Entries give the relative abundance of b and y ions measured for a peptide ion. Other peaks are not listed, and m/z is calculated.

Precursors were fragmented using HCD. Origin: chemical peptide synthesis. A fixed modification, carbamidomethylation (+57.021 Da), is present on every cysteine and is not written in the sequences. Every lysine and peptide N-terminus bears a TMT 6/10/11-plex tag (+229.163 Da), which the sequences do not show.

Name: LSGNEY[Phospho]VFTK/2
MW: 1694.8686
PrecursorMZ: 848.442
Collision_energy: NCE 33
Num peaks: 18
343.254 100 b1
376.276 72 y1
430.286 45 b2
477.323 50 y2
487.308 18 b3
601.351 22 b4
624.392 43 y3
723.460 18 y4
730.393 27 b5
966.490 9 y5
973.423 13 b6
1072.491 13 b7
1095.532 4 y6
1209.575 4 y7
1219.560 10 b8
1266.597 9 y8
1320.607 3 b9
1353.629 18 y9

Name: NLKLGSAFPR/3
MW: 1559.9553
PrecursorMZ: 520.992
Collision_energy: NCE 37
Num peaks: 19
175.119 24 y1
272.172 17 y2
344.213 23 b1
407.781 27 b3++
419.240 5 y3
457.297 12 b2
464.323 12 b4++
490.277 5 y4
492.834 14 b5++
536.350 54 b6++
552.840 16 y8++
571.869 100 b7++
577.309 6 y5
609.382 20 y9++
634.331 25 y6
645.403 51 b8++
747.415 20 y7
1104.673 4 y8
1142.730 3 b7

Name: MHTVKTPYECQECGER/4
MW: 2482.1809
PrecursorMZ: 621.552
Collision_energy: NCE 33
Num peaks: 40
175.119 18 y1
249.638 12 b2++
300.162 30 b3++
304.162 4 y2
325.632 2 y5++
349.696 8 b4++
352.553 26 b5+++
361.183 25 y3
386.235 44 b6+++
389.661 2 y6++
418.586 19 b7+++
469.676 14 y7++
472.941 35 b8+++
498.270 23 b2
515.955 72 b9+++
521.214 67 y4
528.325 56 b5++
569.298 25 b10+++
578.849 100 b6++
599.317 10 b3
611.985 14 b11+++
627.376 2 b7++
650.256 67 y5
654.999 8 b12+++
664.256 8 y10++
698.386 2 b4
708.907 32 b8++
714.780 1 y11++
773.429 54 b9++
778.315 37 y6
853.444 12 b10++
893.409 10 y12++
917.473 5 b11++
938.345 32 y7
942.943 2 y13++
981.995 3 b12++
993.467 1 y14++
1067.388 17 y8
1230.451 3 y9
1327.504 5 y10

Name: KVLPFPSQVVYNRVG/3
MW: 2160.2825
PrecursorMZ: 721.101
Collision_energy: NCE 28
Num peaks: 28
294.218 3 b1++
343.752 15 b2++
400.294 100 b3++
445.252 3 y4
448.820 8 b4++
467.759 1 y8++
522.354 68 b5++
559.801 19 y10++
570.881 3 b6++
587.428 2 b1
608.315 12 y5
614.397 10 b7++
678.426 17 b8++
681.862 9 y12++
686.497 5 b2
707.383 21 y6
727.960 19 b9++
738.404 2 y13++
777.495 8 b10++
799.581 13 b3
806.452 12 y7
859.026 1 b11++
934.510 5 y8
1021.543 7 y9
1043.702 11 b5
1118.595 23 y10
1265.664 3 y11
1362.716 17 y12

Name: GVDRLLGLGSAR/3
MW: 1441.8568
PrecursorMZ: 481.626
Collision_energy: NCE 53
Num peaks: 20
175.119 100 y1
246.156 13 y2
287.192 49 b1
329.198 25 b4++
333.188 5 y3
385.740 3 b5++
386.260 43 b2
390.210 26 y4
442.282 3 b6++
470.793 17 b7++
471.796 4 y9++
501.287 81 b3
503.294 12 y5
527.335 3 b8++
555.845 2 b9++
560.315 36 y6
657.388 2 b4
673.399 19 y7
786.483 10 y8
940.578 2 b7

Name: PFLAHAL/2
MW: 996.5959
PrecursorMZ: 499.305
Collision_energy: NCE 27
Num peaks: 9
132.102 1 y1
203.139 4 y2
340.198 9 y3
398.239 100 b5++
411.235 1 y4
433.758 63 b6++
587.375 5 b3
658.413 48 b4
795.471 3 b5

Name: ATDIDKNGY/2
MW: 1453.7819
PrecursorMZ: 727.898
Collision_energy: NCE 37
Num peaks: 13
301.207 33 b1
402.255 12 b2
517.282 100 b3
551.829 12 b6++
608.851 16 b7++
630.366 18 b4
637.361 10 b8++
710.403 83 y4
745.393 92 b5
825.430 21 y5
938.514 49 y6
1053.541 13 y7
1154.589 28 y8

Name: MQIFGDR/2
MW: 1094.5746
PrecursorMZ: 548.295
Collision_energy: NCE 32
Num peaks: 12
175.119 100 y1
290.146 2 y2
347.167 4 y3
361.211 20 b1
489.269 38 b2
494.236 9 y4
602.353 43 b3
607.320 9 y5
735.378 19 y6
749.422 24 b4
806.443 11 b5
921.470 72 b6

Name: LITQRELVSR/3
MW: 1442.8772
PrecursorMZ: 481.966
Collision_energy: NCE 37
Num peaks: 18
175.119 100 y1
262.151 28 y2
343.254 79 b1
361.219 38 y3
380.227 4 y6++
421.276 20 b5++
444.257 9 y7++
456.338 80 b2
474.303 62 y4
485.798 47 b6++
494.780 15 y8++
542.340 57 b7++
551.322 33 y9++
557.386 41 b3
591.874 41 b8++
603.346 80 y5
635.390 40 b9++
685.445 20 b4